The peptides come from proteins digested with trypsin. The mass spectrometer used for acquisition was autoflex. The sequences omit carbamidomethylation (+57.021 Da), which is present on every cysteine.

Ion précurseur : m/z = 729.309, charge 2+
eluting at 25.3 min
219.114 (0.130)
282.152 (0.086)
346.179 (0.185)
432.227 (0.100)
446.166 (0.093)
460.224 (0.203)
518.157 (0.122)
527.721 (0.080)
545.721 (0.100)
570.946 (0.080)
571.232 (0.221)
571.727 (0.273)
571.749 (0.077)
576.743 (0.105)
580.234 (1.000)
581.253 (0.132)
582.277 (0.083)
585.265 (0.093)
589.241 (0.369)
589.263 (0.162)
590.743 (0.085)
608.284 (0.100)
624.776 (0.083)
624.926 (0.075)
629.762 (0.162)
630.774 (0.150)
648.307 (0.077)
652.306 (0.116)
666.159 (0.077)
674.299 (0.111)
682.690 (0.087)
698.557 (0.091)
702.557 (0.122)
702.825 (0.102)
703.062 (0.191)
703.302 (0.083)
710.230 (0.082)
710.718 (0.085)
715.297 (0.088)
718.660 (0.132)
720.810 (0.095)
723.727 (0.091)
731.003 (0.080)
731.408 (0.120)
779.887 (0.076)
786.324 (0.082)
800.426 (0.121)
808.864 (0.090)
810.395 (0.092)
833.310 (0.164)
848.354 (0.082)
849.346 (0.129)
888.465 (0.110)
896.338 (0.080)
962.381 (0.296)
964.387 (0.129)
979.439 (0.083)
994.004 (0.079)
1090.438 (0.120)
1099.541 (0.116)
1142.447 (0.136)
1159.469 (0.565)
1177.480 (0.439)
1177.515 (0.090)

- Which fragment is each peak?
  - b12-H2O, 1159.469
- b12, 1177.480
- b10, 962.381
- b4, 460.224
- b3, 346.179
- b5, 589.263
- a2, 219.114
- b11, 1090.438
- a4, 432.227
- precursor-NH3++, 720.810
- b7-H2O, 715.297
- b8, 848.354

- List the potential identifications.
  {"M[Oxidation]VVNEGSDGGQSVY": "almost certain"}

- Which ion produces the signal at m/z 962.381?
  The ion observed at m/z 962.381 is b10. It represents the first 10 residues (MVVNEGSDGG), charge 1+.

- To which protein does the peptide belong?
  Adenosine 5'-monophosphoramidase HINT1 (HINT1, P49773), residues 96 to 109.

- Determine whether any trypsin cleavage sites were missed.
  Missed sites: 0.